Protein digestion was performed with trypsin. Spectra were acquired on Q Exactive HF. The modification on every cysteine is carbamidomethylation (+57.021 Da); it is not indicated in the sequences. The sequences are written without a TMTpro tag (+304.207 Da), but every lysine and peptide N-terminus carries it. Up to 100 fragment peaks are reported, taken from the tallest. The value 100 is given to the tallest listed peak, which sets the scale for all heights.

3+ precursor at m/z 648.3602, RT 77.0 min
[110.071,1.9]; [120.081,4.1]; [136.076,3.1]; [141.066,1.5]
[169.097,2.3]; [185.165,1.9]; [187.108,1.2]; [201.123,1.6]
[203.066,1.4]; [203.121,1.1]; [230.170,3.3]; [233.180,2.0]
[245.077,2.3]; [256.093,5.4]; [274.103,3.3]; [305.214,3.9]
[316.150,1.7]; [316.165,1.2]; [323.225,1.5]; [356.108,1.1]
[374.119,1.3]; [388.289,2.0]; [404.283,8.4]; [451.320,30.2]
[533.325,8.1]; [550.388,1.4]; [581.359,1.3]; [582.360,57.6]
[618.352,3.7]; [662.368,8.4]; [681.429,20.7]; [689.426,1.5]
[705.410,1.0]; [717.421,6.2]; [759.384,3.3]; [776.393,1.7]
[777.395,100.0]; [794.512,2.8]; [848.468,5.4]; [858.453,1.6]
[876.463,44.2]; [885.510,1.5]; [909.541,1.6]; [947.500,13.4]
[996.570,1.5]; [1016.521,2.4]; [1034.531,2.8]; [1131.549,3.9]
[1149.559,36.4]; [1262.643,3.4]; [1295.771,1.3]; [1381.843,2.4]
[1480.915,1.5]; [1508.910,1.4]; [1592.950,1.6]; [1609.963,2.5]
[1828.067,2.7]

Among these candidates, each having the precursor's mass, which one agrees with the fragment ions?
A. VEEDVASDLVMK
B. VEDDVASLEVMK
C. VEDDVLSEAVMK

Option A. How many b and y ions match? 15 for A, 6 for B and 6 for C.

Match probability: 99%
Ions assigned: internal SD at 203.066, internal ED at 245.077, internal ASD-H2O at 256.093, internal ASD at 274.103, intact tag at 305.214, internal SDL at 316.150, internal EED-H2O at 356.108, internal EED at 374.119, b(1) at 404.283, y(1) at 451.320, b(2) at 533.325, y(2) at 582.360, b(3) at 662.368, y(3) at 681.429, b(4)-H2O at 759.384, b(4) at 777.395, y(4) at 794.512, a(5) at 848.468, b(5)-H2O at 858.453, b(5) at 876.463, y(5) at 909.541, b(6) at 947.500, y(6) at 996.570, b(7)-H2O at 1016.521, b(7) at 1034.531, b(8)-H2O at 1131.549, b(8) at 1149.559, b(9) at 1262.643